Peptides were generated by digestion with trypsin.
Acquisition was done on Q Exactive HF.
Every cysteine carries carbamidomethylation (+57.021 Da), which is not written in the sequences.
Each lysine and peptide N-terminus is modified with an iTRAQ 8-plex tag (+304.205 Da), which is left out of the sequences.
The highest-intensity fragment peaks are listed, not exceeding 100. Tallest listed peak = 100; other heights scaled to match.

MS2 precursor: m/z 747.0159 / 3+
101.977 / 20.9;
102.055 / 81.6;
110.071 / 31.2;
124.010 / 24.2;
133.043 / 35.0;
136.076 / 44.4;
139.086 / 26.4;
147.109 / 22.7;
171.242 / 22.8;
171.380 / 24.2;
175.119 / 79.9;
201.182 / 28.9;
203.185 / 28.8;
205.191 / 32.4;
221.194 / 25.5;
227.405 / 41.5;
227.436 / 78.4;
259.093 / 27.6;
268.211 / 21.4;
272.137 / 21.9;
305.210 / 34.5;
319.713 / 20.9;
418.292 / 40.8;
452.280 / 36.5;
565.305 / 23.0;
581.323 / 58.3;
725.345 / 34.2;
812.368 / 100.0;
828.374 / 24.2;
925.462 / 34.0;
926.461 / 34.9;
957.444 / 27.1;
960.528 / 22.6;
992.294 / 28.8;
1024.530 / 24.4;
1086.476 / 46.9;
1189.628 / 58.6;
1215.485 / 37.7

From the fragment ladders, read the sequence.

At charge 3+, a precursor m/z of 747.0159 gives a neutral mass of 2238.026 Da.

Beginning at water plus a proton (19.018), read the y ions from the C-terminus:
y1 175.119: +156.101 = R
y? 565.305: +390.186 = an open gap
y? 725.345: +160.040 = C(+57.02)
y? 812.368: +87.023 = S
y? 925.462: +113.094 = L/I
y? 1024.530: +99.068 = V
Subtracting the last y ion from MH+: 1214.50 = an open gap

b ions read from the N-terminal end; the starting point is a proton (1.007):
b1 452.280: +451.273 = F with the terminal +304.21
b2 581.323: +129.043 = E
b4 828.374: +247.051 = a gap, perhaps C(+57.02) + S
b6 1086.476: +258.102 = a mass that would fit E + E

The complement of y 1024.530 lies 129.03 from b 1086.476: E

Putting the steps together: FE<247.051><258.102>EVLSC<390.186>R. This is not a full sequence. L stands for leucine or isoleucine, which have the same mass.

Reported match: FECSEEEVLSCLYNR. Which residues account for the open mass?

C[+57.0215]S accounts for the 247.051 gap (calc. 247.063).
EE accounts for the 258.102 gap (calc. 258.085).
LYN accounts for the 390.186 gap (calc. 390.190).
The peptide's calculated mass is 2238.024 Da.

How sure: 0.99
Assignments:
* 812.368 = y6
* 102.055 = Imm-E
* 175.119 = y1
* 581.323 = b2
* 1086.476 = b6
* 136.076 = Imm-Y
* 452.280 = b1
* 133.043 = Imm-C(cam)
* 926.461 = y7 isotope
* 725.345 = y5
* 925.462 = y7
* 957.444 = b5
* 1024.530 = y8
* 828.374 = b4
* 565.305 = y4
* 272.137 = y2-NH3